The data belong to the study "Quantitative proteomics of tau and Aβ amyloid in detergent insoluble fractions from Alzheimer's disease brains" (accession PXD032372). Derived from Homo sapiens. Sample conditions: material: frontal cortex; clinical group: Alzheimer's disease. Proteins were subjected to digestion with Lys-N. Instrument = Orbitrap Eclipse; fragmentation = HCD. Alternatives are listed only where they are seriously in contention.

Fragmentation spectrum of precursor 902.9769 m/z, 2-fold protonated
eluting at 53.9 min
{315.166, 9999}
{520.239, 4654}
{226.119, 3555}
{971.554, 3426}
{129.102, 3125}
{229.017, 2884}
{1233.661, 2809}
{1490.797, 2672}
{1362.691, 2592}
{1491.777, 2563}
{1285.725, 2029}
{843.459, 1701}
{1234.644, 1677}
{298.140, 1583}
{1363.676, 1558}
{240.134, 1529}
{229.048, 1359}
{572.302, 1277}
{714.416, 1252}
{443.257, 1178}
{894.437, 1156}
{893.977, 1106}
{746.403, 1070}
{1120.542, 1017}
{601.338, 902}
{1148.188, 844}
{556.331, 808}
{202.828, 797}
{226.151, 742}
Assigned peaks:
315.17: y3
443.26: y4
572.30: y5
1285.73: y11
520.24: b4
1233.66: b10
1362.69: b11
1490.80: b12
298.14: y3-NH3
893.98: p-H2O++
226.12: internal PQ
714.42: internal PKFEVI
Proposed peptides:
* KFEDPKFEVIEKPQA	highly likely, 90%
Modifications: none | Formula: C84H129N19O25 | Error: -0.8 ppm | Intensity explained: 56% | Protein: ATP synthase peripheral stalk subunit F6, mitochondrial (ATP5PF, P18859) | Protein positions: 94-108